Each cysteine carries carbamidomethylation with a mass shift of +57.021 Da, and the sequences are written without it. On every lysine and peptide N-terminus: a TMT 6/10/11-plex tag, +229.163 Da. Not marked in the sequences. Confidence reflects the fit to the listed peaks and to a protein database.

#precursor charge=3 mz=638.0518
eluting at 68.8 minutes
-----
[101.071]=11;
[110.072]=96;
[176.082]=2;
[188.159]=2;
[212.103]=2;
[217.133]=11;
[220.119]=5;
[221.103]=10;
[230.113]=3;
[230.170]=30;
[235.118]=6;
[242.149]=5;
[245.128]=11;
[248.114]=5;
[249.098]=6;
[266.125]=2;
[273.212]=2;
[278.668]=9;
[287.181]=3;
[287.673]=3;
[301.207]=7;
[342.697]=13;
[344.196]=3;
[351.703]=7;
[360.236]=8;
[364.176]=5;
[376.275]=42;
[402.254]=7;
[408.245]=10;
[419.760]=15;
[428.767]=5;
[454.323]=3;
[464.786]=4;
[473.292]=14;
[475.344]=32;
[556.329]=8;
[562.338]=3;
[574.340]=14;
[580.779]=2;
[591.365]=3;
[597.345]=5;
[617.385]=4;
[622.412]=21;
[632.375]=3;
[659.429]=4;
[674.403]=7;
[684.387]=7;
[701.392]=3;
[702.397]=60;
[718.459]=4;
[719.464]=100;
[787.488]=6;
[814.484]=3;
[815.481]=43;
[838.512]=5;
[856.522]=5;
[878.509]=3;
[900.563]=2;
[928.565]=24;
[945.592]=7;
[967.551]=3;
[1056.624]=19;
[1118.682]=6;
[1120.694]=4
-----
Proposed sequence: ATATQLLQHPFVK
Assignment confidence: 0.99
Next best: none found
Calculated mass: 1911.1348 Da; Error: -0.6 ppm; Intensity explained: 80%; Bond coverage: 12 of 12; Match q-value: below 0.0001; Source protein: Serine/threonine-protein kinase 4 (Stk4, Q9JI11); Precursor neutral mass: 1911.134 Da
Labelled peaks:
101.071,Imm-Q
110.072,Imm-H
212.103,internal TQ-H2O
217.133,internal PF-CO
230.113,internal TQ
230.170,whole tag
235.118,internal HP
242.149,internal QL
245.128,internal PF
266.125,internal QH
273.212,a1
301.207,b1
344.196,internal PFV
360.236,y4++
376.275,y1
402.254,b2
428.767,y5++
473.292,b3
475.344,y2
556.329,b4-H2O
574.340,b4
597.345,b9++
622.412,y3
632.375,p-NH3+++
674.403,a5
684.387,b5-H2O
702.397,b5
719.464,y4
787.488,a6
815.481,b6
856.522,y5
928.565,b7
967.551,y6-NH3
1056.624,b8

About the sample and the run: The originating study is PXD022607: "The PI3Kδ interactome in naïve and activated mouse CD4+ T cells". The sample was obtained from Mus musculus. The sample: material: CD4+ T cell blasts; extract: streptavidin affinity purification; mixed: p110δ-AviTag vs control pull-down, unstimulated vs TCR-stimulated. The protease used was trypsin. Spectra were recorded on Q Exactive Plus using HCD fragmentation.